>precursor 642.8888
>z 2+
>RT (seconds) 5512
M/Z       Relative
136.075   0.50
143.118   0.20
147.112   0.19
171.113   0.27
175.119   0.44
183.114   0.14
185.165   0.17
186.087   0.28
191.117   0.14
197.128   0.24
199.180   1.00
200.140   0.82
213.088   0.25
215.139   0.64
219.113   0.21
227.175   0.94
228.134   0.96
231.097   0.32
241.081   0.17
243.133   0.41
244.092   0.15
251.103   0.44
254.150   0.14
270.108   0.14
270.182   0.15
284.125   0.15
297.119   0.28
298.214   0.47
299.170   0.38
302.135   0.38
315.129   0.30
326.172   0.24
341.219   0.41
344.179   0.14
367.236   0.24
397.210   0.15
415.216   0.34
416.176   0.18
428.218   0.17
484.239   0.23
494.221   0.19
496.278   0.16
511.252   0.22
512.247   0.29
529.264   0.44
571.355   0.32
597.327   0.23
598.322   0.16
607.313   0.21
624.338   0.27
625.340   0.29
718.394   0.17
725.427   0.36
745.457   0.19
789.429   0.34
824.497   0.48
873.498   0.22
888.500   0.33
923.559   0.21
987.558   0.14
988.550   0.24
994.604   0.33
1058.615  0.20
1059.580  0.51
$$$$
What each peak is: 175.12 is y1 +R; 571.36 is y5; 718.39 is y6 +M[Oxidation]; 789.43 is y7 +A; 888.50 is y8 +V; 987.56 is y9 +V; 1058.62 is y10 +A; 227.18 is b2 +LL; 298.21 is b3 +A; 725.43 is y7-CH4SO; 824.50 is y8-CH4SO; 994.60 is y10-CH4SO; 199.18 is a2; 270.18 is int AVV; 341.22 is int AVVA
Top candidate: LLAVVAM[Oxidation]PVLSR
Probability: 0.99
Modifications: oxidation on M7 | Formula: C58H105N15O15S | Share of listed intensity explained: 31% | Cleavages seen: 7 of 11 | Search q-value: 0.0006 | Source protein: Phosphate acyltransferase (plsX, Q1LKL8) | Taxon: Cupriavidus metallidurans | Observed mass: 1283.763 Da | Residues whose order the peaks leave open: P8-S11

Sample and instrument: Organism of origin: Cupriavidus metallidurans CH34. Experimental condition: medium: Tris-buffered mineral salt medium with sodium gluconate. The digestion used trypsin. Mass spectrometer Orbitrap Exploris 480, fragmentation HCD.